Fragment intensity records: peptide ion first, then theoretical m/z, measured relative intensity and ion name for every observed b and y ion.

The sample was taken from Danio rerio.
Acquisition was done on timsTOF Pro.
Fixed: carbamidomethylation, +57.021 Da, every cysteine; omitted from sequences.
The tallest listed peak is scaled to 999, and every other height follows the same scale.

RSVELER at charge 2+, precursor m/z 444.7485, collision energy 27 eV
343.2088 763 [b(3)]
417.2456 726 [y(3)]
472.2514 944 [b(4)]
546.2882 999 [y(4)]
585.3355 164 [b(5)]
645.3566 563 [y(5)]
714.3781 182 [b(6)]
732.3887 836 [y(6)]

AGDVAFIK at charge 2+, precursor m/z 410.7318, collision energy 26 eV
244.0928 253 [b(3)]
260.1969 999 [y(2)]
343.1612 142 [b(4)]
407.2653 493 [y(3)]
414.1983 506 [b(5)]
478.3024 789 [y(4)]
577.3708 647 [y(5)]
674.3508 123 [b(7)]
692.3978 561 [y(6)]
749.4192 493 [y(7)]

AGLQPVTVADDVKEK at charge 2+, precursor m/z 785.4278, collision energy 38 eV
242.1499 344 [b(3)]
370.2085 248 [b(4)]
404.2504 256 [y(3)]
467.2613 400 [b(5)]
503.3188 440 [y(4)]
566.3297 392 [b(6)]
618.3457 280 [y(5)]
667.3774 72 [b(7)]
733.3727 280 [y(6)]
766.4457 80 [b(8)]
804.4098 639 [y(7)]
837.4829 248 [b(9)]
903.4782 408 [y(8)]
952.5098 72 [b(10)]
1004.5259 400 [y(9)]
1067.5367 264 [b(11)]
1103.5942 96 [y(10)]
1200.6471 999 [y(11)]
1328.7056 184 [y(12)]

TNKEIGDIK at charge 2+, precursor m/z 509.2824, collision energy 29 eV
216.0979 398 [b(2)]
260.1969 999 [y(2)]
344.1928 204 [b(3)]
375.2238 112 [y(3)]
432.2453 306 [y(4)]
473.2354 326 [b(4)]
545.3293 560 [y(5)]
586.3195 581 [b(5)]
643.3409 347 [b(6)]
674.3719 826 [y(6)]
758.3679 265 [b(7)]
802.4669 194 [y(7)]
871.4520 92 [b(8)]
916.5098 214 [y(8)]

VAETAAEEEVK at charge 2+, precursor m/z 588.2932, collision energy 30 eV
246.1812 594 [y(2)]
300.1554 645 [b(3)]
375.2238 658 [y(3)]
401.2031 329 [b(4)]
472.2402 582 [b(5)]
504.2664 316 [y(4)]
633.3090 506 [y(5)]
704.3461 164 [y(6)]
775.3832 999 [y(7)]
801.3625 316 [b(8)]
876.4309 240 [y(8)]
1005.4735 303 [y(9)]
1076.5106 291 [y(10)]